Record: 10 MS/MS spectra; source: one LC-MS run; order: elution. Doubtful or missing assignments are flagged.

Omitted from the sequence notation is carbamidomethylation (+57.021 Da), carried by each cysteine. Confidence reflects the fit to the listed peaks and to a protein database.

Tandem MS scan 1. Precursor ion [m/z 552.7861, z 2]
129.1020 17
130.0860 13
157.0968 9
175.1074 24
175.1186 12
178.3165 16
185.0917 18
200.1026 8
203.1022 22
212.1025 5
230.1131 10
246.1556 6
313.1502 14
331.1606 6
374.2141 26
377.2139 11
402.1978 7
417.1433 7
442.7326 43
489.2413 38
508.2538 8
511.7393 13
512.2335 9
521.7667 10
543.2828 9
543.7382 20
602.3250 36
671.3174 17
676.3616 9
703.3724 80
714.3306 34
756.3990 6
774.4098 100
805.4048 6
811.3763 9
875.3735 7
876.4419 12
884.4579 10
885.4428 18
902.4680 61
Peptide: TTQATLDQAR
Probability correct: 99%
Not ruled out: none in contention
Modifications: none
Monoisotopic mass: 1103.5571 Da
What each peak is:
y7	774.4098
y6	703.3724
y8	902.4680
y8-H2O++	442.7326
y4	489.2413
y5	602.3250
b7-NH3	714.3306
y3	374.2141
a2	175.1074
b2	203.1022
y8-NH3	885.4428
b2-H2O	185.0917
b3-H2O	313.1502
y1	175.1186
internal-TQ	230.1131
y8-H2O	884.4579
internal-QA	200.1026
b4	402.1978
b3	331.1606
y7-H2O	756.3990
y2	246.1556
internal-TQ-H2O	212.1025

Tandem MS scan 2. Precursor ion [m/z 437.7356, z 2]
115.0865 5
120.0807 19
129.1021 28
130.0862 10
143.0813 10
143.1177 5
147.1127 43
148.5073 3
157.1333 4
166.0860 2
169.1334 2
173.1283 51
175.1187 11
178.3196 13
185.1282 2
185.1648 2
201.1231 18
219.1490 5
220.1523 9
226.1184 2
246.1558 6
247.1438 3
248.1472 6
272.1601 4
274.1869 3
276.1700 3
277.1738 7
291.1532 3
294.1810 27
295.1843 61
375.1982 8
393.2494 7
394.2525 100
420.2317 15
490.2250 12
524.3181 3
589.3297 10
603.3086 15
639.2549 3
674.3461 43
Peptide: SLALDEAR
Probability correct: 95%
Not ruled out: none in contention
Modifications: none
Monoisotopic mass: 873.4556 Da
What each peak is:
a2	173.1283
y6	674.3461
b2	201.1231
y5	603.3086
y4	490.2250
y1	175.1187
y3	375.1982
y2	246.1558
b3	272.1601

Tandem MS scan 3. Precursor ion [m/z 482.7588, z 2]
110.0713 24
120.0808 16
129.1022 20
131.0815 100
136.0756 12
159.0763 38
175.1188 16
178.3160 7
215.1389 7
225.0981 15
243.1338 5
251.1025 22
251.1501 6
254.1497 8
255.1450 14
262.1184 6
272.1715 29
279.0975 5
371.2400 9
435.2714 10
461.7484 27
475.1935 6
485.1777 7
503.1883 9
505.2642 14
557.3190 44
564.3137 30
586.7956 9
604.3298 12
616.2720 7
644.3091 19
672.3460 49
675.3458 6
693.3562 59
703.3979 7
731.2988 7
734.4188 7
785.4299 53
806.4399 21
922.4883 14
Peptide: GTIEEFLR
Probability correct: 90%
Not ruled out: none in contention
Modifications: none
Monoisotopic mass: 963.5025 Da
What each peak is:
a2	131.0815
y5	693.3562
b2	159.0763
y4	564.3137
y6	806.4399
y1	175.1188
immonium F	120.0808
y3	435.2714
b3-H2O	254.1497
y5-H2O	675.3458
Likely interfering peptide: SADYSHLDWVPR, charge 3, m/z 482.57; its peaks: y2 272.1715, y3 371.2400, y4 557.3190, y5 672.3460, y6 785.4299, y7 922.4883

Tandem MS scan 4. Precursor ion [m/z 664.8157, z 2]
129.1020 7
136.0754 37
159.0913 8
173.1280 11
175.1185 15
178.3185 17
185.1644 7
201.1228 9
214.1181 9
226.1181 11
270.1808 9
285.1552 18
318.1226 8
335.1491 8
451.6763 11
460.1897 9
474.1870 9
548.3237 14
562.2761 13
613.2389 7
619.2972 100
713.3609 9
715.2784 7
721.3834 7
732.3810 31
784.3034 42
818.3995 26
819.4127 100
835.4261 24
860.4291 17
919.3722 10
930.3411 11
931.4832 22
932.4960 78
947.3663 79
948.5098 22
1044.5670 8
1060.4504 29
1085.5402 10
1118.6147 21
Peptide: ENPQFVEYFR
Probability correct: 65%
Not ruled out: none in contention
What each peak is:
immonium Y	136.0754
y6	860.4291
y1	175.1185
y8	1085.5402
y5	713.3609
Likely interfering peptide: TMHNEGNYIISLGNLCR, charge 3, m/z 664.65; its peaks: y2 335.1491, y4 562.2761, b5 613.2389, y5 619.2972, y6 732.3810, b7 784.3034, y7 819.4127, y8 932.4960, b8 947.3663, b9 1060.4504

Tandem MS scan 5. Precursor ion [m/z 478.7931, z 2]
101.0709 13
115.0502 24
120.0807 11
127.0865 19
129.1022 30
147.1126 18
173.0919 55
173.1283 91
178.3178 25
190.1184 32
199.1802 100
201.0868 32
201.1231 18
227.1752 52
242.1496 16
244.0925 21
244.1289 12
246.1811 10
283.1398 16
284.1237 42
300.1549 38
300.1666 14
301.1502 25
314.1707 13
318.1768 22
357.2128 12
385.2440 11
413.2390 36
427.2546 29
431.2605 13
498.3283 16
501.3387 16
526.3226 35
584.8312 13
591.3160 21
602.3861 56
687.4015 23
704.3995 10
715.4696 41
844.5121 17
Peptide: LINDAGLLK
Probability correct: 45%
Not ruled out: none in contention
What each peak is:
a2	199.1802
b2	227.1752
y8-H2O++	413.2390
y1-H2O	129.1022
internal-DAG	244.0925
y1	147.1126
internal-AGL	242.1496
y5	501.3387

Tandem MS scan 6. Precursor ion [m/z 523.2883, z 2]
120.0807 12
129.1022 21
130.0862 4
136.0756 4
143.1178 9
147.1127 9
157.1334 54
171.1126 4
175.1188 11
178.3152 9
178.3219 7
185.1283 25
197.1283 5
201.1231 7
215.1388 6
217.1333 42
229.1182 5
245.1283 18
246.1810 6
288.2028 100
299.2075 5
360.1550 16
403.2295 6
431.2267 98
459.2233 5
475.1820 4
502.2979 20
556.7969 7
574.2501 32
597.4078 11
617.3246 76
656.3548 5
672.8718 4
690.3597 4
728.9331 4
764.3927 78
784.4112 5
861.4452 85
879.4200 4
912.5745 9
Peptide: ALPFDVDIR
Probability correct: 99%
Not ruled out: none in contention
Modifications: none
Monoisotopic mass: 1044.5604 Da
What each peak is:
y2	288.2028
y7++	431.2267
y7	861.4452
y6	764.3927
y5	617.3246
a2	157.1334
internal-PF-CO	217.1333
internal-PFDVD	574.2501
b2	185.1283
y4	502.2979
internal-PF	245.1283
internal-PFD	360.1550
immonium F	120.0807
y1	175.1188
internal-DI-CO	201.1231
y3	403.2295
internal-DI	229.1182
internal-PFDV	459.2233

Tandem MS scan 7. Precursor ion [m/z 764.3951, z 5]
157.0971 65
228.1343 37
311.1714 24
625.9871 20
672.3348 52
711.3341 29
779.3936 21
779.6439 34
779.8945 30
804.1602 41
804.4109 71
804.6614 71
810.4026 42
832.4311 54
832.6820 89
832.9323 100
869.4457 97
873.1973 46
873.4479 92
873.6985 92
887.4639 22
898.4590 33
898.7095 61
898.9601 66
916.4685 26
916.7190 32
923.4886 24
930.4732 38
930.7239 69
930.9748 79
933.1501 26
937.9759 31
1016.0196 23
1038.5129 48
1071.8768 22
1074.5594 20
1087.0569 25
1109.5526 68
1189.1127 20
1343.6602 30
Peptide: unassigned

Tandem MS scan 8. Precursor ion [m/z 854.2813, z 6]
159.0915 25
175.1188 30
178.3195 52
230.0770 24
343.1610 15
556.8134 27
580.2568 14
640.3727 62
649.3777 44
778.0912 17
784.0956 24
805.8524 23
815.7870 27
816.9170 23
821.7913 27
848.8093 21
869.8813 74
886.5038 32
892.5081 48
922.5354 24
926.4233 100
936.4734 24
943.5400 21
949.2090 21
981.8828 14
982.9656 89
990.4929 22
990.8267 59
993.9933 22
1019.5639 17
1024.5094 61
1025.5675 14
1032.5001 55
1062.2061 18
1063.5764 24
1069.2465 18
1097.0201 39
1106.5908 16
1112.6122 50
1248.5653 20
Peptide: unknown

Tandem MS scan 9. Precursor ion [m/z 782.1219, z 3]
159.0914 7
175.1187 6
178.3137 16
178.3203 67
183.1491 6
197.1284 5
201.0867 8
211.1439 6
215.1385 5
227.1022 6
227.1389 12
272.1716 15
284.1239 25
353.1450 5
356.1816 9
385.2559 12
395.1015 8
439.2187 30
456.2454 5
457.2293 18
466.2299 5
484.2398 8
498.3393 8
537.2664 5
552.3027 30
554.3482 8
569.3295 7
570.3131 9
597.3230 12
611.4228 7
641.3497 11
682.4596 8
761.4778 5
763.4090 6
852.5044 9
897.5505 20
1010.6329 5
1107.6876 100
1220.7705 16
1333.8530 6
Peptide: unidentified

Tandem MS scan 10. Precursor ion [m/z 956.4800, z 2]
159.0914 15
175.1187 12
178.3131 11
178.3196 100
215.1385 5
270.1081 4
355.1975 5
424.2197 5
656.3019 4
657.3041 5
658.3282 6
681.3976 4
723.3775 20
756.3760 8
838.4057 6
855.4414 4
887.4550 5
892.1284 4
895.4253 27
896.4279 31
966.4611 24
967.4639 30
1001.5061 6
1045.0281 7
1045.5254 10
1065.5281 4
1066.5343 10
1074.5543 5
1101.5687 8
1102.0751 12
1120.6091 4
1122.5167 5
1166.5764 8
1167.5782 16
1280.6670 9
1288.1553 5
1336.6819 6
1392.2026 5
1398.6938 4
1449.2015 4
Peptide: not identified

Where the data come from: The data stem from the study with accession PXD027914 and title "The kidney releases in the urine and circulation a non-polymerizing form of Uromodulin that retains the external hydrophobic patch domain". Conditions of this sample: organism: Homo sapiens; method: Orbitrap Fusion Lumos, trypsin digest, EThcD. Protein digestion was performed with trypsin. Fragmentation mode: HCD.